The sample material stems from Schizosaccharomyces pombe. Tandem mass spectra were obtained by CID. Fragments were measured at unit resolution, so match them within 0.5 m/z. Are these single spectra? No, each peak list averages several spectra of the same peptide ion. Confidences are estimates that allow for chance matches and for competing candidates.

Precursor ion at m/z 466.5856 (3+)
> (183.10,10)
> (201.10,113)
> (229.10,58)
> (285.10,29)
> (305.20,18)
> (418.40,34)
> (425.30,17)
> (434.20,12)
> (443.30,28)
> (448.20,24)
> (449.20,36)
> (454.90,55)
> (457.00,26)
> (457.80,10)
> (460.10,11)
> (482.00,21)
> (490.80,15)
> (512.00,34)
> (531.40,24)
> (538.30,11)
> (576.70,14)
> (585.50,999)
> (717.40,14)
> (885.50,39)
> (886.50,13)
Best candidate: DLFHPEQLITGK
Probability: 99%
Mods: none
Calculated mass: 1396.7351 Da
Intensity explained: 83%
Taxon: Schizosaccharomyces pombe
Fragment ions: a2+ 201.10 | b2+ 229.10 | y3+ 305.20 | y4+ 418.40 | y8++ 443.30 | b8-H2O++ 482.00 | y9++ 512.00 | y5+ 531.40 | y10++ 585.50 | y8+ 885.50 | y8+ M+1 886.50